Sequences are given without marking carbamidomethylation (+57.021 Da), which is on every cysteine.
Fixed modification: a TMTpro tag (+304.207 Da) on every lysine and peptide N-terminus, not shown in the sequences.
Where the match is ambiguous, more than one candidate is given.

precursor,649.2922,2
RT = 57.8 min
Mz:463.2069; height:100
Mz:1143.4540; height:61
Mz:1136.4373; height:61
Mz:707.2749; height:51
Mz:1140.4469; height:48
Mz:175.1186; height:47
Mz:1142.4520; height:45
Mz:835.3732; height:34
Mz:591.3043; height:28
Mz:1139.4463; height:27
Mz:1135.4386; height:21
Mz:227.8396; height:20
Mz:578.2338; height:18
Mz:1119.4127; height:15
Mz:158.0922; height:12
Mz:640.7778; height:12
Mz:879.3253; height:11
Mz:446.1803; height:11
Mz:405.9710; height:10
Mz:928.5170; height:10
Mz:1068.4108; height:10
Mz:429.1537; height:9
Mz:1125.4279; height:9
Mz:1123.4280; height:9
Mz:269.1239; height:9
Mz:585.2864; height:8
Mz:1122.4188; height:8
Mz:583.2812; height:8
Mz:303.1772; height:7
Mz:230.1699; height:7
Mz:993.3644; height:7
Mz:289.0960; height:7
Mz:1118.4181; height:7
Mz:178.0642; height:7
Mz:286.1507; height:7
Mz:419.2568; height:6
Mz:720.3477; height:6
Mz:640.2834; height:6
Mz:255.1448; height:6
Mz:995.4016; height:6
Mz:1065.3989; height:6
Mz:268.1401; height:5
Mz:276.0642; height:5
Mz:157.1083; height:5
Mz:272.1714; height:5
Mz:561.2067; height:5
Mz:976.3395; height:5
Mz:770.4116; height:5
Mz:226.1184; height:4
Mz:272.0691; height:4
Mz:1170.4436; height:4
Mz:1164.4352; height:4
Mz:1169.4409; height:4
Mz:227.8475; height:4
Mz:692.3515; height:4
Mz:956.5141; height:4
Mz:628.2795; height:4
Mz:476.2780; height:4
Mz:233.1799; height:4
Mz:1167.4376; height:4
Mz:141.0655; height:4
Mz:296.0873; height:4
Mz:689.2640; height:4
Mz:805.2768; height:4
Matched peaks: y(1) +R = 175.1186, y(2) +Q = 303.1772, y(3) +C = 463.2069, y(4) +D = 578.2338, y(5) +E = 707.2749, y(7) +GD = 879.3253, b(1) +N = 419.2568, b(2) +G = 476.2780, b(3) +D = 591.3043, b(4) +E = 720.3477, b(5) +D = 835.3732, b(6) +C = 995.4016, y(1)-H2O = 157.1083, y(1)-NH3 = 158.0922, y(2)-NH3 = 286.1507, y(3)-NH3 = 446.1803, y(4)-NH3 = 561.2067, y(5)-H2O = 689.2640, y(6)-NH3 = 805.2768, a(4) = 692.3515, precursor-H2O 2+ = 640.2834, precursor-NH3 2+ = 640.7778, internal DC = 276.0642, internal CQ = 289.0960
Best match: NGDEDCQR
P(correct): 99%
Calculated mass: 1296.5689 Da
Bonds covered: 7 of 7
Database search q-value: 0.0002
Protein: La-related protein 1 (LARP1, Q6PKG0)
Position in protein: 233-240
Neutral mass: 1296.570 Da

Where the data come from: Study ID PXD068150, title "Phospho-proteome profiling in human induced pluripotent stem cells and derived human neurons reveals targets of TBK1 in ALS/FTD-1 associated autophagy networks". Biological source: Homo sapiens. Experimental condition: method: TMTpro 18-plex, Orbitrap HCD MS2. For digestion, trypsin was used. The experiment used HCD for fragmentation.